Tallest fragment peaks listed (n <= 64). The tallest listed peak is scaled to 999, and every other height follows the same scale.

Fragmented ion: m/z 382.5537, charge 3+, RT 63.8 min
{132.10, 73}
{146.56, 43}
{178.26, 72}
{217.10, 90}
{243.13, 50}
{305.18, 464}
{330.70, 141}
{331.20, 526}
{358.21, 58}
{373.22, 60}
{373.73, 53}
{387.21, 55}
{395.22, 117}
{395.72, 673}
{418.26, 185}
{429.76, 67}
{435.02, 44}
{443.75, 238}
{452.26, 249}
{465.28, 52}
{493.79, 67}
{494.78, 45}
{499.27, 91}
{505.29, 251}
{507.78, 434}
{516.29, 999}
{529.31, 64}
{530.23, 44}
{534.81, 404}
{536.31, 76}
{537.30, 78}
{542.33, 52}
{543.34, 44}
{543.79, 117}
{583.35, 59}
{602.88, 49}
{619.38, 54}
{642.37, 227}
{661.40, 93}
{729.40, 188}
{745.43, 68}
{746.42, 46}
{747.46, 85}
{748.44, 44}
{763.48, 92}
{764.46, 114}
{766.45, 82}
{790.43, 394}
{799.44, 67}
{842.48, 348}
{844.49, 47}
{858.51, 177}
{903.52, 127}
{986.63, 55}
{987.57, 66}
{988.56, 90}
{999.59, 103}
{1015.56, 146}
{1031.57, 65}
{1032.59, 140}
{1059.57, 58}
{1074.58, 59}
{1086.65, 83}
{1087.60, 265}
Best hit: MRLSRELQL
How sure: confident, 99%
Modified residues: none; Calculated monoisotopic mass: 1144.6387 Da; Bonds covered: 7 of 8; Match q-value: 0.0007; Source protein: IQ calmodulin-binding motif-containing protein 1 (IQCB1, Q15051); Location: 360-368; Neutral mass: 1144.639 Da; Residues whose order the peaks leave open: M1-R2
Ions assigned: y(1) (132.10) | y(6) (745.43) | y(6)²⁺ (373.22) | y(7) (858.51) | y(7)²⁺ (429.76) | z(5) (642.37) | z(6) (729.40) | z(7) (842.48) | b(6)²⁺ (387.21) | b(7)²⁺ (443.75) | b(8)²⁺ (507.78) | c(2) (305.18) | c(3) (418.26) | c(4) (505.29) | c(5) (661.40) | c(5)²⁺ (331.20) | c(6) (790.43) | c(6)²⁺ (395.72) | c(7) (903.52) | c(7)²⁺ (452.26) | c(8) (1031.57) | c(8)²⁺ (516.29) | y(2)-NH3 (243.13) | b(8)-NH3²⁺ (499.27)

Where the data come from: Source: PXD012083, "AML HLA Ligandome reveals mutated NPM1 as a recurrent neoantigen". The sample was obtained from Homo sapiens. Recorded for this sample: clinical group: acute myeloid leukemia; extract: HLA-bound peptides (immunoprecipitation). No digest: the peptides were measured without adding a protease. The method of fragmentation was EThcD.